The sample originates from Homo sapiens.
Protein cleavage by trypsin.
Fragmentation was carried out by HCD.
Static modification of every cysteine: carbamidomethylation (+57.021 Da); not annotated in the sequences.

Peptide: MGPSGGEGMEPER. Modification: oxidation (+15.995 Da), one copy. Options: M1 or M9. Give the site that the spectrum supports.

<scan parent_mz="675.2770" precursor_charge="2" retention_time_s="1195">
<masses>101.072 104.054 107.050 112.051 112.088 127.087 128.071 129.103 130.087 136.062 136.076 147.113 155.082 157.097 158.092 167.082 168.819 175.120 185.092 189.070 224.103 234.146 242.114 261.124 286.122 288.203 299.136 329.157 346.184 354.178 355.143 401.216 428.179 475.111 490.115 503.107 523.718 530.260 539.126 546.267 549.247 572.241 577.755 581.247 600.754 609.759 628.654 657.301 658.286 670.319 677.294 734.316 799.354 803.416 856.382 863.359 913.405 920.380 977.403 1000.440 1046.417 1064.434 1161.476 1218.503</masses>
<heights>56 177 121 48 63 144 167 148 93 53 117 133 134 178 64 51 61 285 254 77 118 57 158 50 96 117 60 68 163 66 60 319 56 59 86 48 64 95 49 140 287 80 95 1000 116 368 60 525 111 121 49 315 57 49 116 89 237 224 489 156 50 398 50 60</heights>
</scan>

Take y11++ at 581.247, y9 at 977.403 and y10 at 1064.434: this evidence fits M9 and not M1. The modification lies on M9, hence MGPSGGEGM(+15.99)EPER.

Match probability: 99%
Assigned peaks: 104.054 [imm. M]; 112.088 [imm. R-NH3]; 127.087 [internal GP-CO]; 155.082 [internal GP]; 157.097 [internal PS-CO]; 158.092 [y1-NH3]; 167.082 [internal PS-H2O]; 175.120 [y1]; 185.092 [internal PS]; 189.070 [b2]; 224.103 [internal GPS-H2O]; 242.114 [internal GPS]; 286.122 [b3]; 299.136 [internal GPSG]; 355.143 [b4-H2O]; 401.216 [y3]; 428.179 [internal PSGGE]; 523.718 [y10-H2O++]; 530.260 [y4]; 549.247 [y11-CH4SO++]; 572.241 [y11-H2O++]; 577.755 [y12-CH4SO++]; 581.247 [y11++]; 600.754 [y12-H2O++]; 609.759 [y12++]; 670.319 [y6-CH4SO]; 677.294 [y5]; 734.316 [y6]; 856.382 [y8-CH4SO]; 863.359 [y7]; 913.405 [y9-CH4SO]; 920.380 [y8]; 977.403 [y9]; 1000.440 [y10-CH4SO]; 1046.417 [y10-H2O]; 1064.434 [y10]; 1218.503 [y12]